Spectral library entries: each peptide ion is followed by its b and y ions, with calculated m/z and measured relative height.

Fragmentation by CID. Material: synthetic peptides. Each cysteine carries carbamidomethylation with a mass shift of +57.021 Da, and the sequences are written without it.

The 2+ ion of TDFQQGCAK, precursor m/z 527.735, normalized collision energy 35
908.3567|17 b8; 838.3876|62 y7; 837.3196|21 b7; 691.3192|50 y6; 677.2889|8 b6; 620.2675|29 b5;
563.2606|54 y5; 492.2089|46 b4; 477.2109|12 y8^2+; 435.2020|100 y4; 419.6974|83 y7^2+; 378.1806|17 y3;
364.1503|21 b3; 346.1632|8 y6^2+; 218.1499|21 y2; 217.0819|25 b2

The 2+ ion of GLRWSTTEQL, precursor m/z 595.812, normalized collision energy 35
1059.5217|6 b9; 1020.5109|3 y8; 931.4632|46 b8; 864.4098|14 y7; 802.4206|26 b7; 701.3729|19 b6;
678.3304|4 y6; 600.3253|9 b5; 567.3011|3 y9^2+; 530.2645|100 b9^2+; 513.2932|13 b4; 510.7591|2 y8^2+;
490.2508|9 y4; 466.2352|15 b8^2+; 389.2031|5 y3; 327.2139|15 b3; 260.1605|12 y2

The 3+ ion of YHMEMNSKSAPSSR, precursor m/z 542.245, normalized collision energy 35
893.3281|4 b7; 806.2960|3 b6; 732.3999|2 y7; 731.3323|3 y13^2+; 692.2531|2 b5; 662.8029|100 y12^2+;
604.3049|20 y6; 597.2826|6 y11^2+; 590.2497|4 b10^2+; 561.2126|2 b4; 554.7311|2 b9^2+; 532.7613|21 y10^2+;
517.2729|6 y5; 511.2151|2 b8^2+; 467.2411|2 y9^2+; 447.1677|3 b7^2+; 446.2358|11 y4; 432.1700|5 b3;
410.2196|1 y8^2+; 366.7036|1 y7^2+; 301.1295|25 b2; 223.6215|2 y4^2+

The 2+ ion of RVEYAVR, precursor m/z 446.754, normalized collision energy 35
736.3988|39 y6; 718.3882|100 b6; 637.3304|29 y5; 619.3198|58 b5; 548.2827|11 b4; 508.2878|46 y4;
385.2194|32 b3; 368.7030|1 y6^2+; 345.2245|3 y3; 310.1635|2 b5^2+; 274.1874|2 y2; 256.1768|5 b2;
175.1190|57 y1